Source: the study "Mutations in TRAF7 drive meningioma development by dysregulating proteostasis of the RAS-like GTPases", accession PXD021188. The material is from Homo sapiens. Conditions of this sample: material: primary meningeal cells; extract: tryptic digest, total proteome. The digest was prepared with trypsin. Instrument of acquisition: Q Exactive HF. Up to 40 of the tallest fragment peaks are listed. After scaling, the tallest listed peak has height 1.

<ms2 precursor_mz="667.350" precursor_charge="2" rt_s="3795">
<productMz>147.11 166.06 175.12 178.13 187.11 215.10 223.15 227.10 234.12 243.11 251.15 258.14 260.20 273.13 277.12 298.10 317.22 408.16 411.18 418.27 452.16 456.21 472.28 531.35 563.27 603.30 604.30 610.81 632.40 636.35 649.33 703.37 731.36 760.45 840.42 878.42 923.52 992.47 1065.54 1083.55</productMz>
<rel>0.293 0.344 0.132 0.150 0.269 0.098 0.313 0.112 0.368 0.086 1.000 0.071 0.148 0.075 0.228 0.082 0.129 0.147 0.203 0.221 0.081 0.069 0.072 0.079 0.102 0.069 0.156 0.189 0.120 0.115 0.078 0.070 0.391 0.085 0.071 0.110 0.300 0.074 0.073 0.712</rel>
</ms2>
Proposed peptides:
1. LHC[Carbamidomethyl]YQTLTGIK [0.99]
Elemental formula: C59H96N16O17S | Bonds covered: 10 of 10 | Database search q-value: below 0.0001 | Protein match: Trafficking protein particle complex subunit 4 (TRAPPC4, Q9Y296) | Position in protein: 144-154 | Precursor neutral mass: 1332.685 Da
Peak labels: 147.11: y1, 260.20: y2, 317.22: y3, 418.27: y4, 531.35: y5, 632.40: y6, 760.45: y7, 923.52: y8, 1083.55: y9, 610.81: y10^2+, 251.15: b2, 411.18: b3, 1065.54: y9-18, 223.15: a2, 298.10: HC[Carbamidomethyl] internal, 452.16: C[Carbamidomethyl]YQ internal